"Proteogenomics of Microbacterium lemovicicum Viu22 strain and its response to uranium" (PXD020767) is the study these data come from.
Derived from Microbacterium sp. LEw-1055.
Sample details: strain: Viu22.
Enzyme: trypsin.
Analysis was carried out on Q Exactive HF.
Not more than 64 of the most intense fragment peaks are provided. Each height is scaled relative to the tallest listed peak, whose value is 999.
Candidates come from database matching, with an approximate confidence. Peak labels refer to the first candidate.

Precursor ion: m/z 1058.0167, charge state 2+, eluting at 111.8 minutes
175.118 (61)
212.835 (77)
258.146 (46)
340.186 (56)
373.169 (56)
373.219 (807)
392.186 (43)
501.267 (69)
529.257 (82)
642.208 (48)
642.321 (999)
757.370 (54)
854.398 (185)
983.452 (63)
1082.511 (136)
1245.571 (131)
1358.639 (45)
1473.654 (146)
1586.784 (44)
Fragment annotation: y1+ (175.118), internal SGL (258.146), y3+ (373.219), a6+ (501.267), b6+ (529.257), y6+ (642.321), b8+ (757.370), y8+ (854.398), y9+ (983.452), y10+ (1082.511), y11+ (1245.571), y12+ (1358.639), y14+ (1586.784)
Best hit: DGVSGLIDLYVEPDPGDPTR, 90%
Modifications: none
Elemental formula: C92H143N23O34
Precursor error: +1.0 ppm
Explained intensity: 86%
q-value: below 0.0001
Order taken from the database: D1-L6, I7-D8, P13-D14, P15-D17, P18-T19